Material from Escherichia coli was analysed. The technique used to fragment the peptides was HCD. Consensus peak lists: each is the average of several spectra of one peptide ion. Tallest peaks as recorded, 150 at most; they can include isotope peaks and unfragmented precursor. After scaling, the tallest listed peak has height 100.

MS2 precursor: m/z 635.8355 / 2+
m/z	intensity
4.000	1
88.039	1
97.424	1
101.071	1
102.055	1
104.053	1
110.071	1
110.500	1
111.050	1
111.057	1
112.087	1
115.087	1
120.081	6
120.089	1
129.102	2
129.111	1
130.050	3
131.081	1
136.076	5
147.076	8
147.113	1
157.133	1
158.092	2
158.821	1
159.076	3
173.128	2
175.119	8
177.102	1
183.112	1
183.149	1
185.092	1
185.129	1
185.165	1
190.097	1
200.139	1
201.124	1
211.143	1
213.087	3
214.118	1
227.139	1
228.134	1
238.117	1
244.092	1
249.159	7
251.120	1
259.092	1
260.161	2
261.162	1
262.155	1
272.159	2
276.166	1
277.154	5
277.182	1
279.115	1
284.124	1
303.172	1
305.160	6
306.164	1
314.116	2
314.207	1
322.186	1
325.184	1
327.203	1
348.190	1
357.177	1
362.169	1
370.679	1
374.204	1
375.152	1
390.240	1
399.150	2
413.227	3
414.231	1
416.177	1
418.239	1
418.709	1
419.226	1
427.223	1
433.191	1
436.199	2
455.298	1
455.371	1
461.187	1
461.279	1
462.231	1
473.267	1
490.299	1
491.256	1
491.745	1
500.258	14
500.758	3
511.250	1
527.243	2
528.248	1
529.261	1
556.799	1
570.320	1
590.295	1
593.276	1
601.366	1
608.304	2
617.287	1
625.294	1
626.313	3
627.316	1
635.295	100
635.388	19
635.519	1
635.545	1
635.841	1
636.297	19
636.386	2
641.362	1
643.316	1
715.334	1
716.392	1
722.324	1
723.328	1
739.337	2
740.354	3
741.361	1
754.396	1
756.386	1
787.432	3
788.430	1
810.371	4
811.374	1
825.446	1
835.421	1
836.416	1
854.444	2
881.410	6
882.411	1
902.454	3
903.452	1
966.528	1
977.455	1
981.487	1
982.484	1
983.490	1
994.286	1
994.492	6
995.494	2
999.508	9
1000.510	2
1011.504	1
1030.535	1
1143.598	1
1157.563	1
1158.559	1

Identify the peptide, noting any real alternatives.
1. TGIPDADKVNIQ (prob. 99%)

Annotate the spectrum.
88.039 immonium D, 101.071 immonium Q, 130.050 y1-NH3, 131.081 a2, 147.076 y1, 159.076 b2, 260.161 y2, 261.162 y2 isotope, 272.159 b3, 284.124 int PDA, 327.203 int VNI, 357.177 y3-NH3, 374.204 y3, 399.150 int PDAD, 414.231 int ADKV, 455.298 int KVNI, 473.267 y4, 491.256 y9-H2O 2+, 491.745 y9-NH3 2+, 500.258 y9 2+, 500.758 y9 2+ isotope, 527.243 int PDADK, 528.248 int PDADK isotope, 556.799 y10 2+, 601.366 y5, 626.313 int PDADKV, 627.316 int PDADKV isotope, 635.841 precursor 2+, 716.392 y6, 787.432 y7, 788.430 y7 isotope, 902.454 y8, 903.452 y8 isotope, 982.484 y9-NH3, 983.490 y9-NH3 isotope, 999.508 y9, 1000.510 y9 isotope, 1011.504 b10

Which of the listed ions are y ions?
y1, y2, y3, y4, y5, y6, y7, y8, y9 and y10.

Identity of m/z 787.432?
mz=787.432; ion=y7; description=the last 7 residues (ADKVNIQ), charge 1+

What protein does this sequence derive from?
Potassium binding protein Kbp (kbp, P0ADE6), residues 38 to 49.

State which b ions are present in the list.
b2, b3 and b10.